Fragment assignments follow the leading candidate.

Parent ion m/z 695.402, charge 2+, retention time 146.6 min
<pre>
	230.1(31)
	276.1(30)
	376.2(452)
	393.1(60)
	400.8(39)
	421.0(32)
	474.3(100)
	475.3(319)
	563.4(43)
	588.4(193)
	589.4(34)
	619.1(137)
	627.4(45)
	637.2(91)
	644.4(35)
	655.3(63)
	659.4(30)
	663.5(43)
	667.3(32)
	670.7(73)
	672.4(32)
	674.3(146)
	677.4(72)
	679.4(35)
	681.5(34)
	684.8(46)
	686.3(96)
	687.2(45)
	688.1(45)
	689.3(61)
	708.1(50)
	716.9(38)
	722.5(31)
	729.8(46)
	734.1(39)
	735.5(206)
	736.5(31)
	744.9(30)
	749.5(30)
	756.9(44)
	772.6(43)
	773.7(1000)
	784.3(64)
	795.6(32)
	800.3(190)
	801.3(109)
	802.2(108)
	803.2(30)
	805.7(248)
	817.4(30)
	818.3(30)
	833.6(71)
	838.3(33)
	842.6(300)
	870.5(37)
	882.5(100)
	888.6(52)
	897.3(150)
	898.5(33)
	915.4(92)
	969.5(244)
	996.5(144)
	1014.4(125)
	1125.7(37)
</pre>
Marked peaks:
* 376.2 = y1
* 475.3 = y2
* 588.4 = y3
* 735.5 = y4
* 882.5 = y5
* 969.5 = y6
* 1125.7 = y8
* 563.4 = y8++
* 421.0 = b4
* 655.3 = b6
* 915.4 = b8
* 1014.4 = b9
* 637.2 = b6-H2O
* 784.3 = b7-H2O
* 897.3 = b8-H2O
* 996.5 = b9-H2O
* 393.1 = a4
* 686.3 = precursor-H2O++
* 589.4 = y3 iso1
* 736.5 = y4 iso1
Leading candidate: TYGVSFFLVK[TMT6plex]
Assignment confidence: almost certain, 99%
Modified residues: a TMT 6/10/11-plex tag on K10
Elemental formula: C66[13C]4H105N12[15N]O16
Calculated monoisotopic mass: 1388.7907 Da
Matched intensity: 41%
Bonds covered: 7 of 9
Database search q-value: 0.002
Stretches of unproven order: T1-Y2, G3-V4

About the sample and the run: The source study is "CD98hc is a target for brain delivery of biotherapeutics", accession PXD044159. This sample is of Homo sapiens origin. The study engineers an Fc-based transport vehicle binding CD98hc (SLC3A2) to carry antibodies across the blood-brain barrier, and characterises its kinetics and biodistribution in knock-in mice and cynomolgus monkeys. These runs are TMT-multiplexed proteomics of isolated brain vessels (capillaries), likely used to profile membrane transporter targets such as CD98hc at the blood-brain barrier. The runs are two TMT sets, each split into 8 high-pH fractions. Brain capillaries lysed in DDM buffer, sonicated, reduced/alkylated, TCA-precipitated, LysC/trypsin digested, TMT 10-plex labelled, pooled, high-pH reversed-phase fractionated into 8 fractions; LC-MS2/MS3 on Orbitrap Fusion. Digest: trypsin. These are CID spectra acquired on Orbitrap Fusion. The fragment scans are low resolution (about ±0.5 m/z).